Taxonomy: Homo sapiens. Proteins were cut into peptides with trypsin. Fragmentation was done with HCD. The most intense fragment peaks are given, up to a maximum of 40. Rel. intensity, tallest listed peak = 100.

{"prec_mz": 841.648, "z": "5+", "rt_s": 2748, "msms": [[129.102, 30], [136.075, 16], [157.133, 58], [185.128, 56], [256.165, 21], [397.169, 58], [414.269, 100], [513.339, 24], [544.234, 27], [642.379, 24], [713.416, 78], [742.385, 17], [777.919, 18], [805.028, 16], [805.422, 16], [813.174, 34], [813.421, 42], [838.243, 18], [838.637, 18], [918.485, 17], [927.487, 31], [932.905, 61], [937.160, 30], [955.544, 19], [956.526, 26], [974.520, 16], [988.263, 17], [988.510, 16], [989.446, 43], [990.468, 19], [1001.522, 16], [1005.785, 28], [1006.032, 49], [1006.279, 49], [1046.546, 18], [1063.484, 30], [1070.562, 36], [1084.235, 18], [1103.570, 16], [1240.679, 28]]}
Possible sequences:
* ALAENSGVKANEVISKLYAVHQEGNKNVGLDIEAEVPAVK (prob. 90%)
Modified residues: none
Chemical formula: C184H303N51O61
Share of listed intensity explained: 42%
Protein: T-complex protein 1 subunit theta (CCT8, P50990)
Protein positions: 451-490
Organism: Homo sapiens
Measured neutral mass: 4203.204 Da
Stretches of unproven order: A1-L2, E4-V13, I14-V28, G29-L30, I32-E33, P37-K40
Annotated peaks:
414.269 y4
513.339 y5
642.379 y6
713.416 y7
955.544 y9
1070.562 y10
1240.679 y12
974.520 y27 3+
185.128 b2
256.165 b3
129.102 y1-H2O
157.133 a2
838.243 precursor-NH3 5+
136.075 imm. Y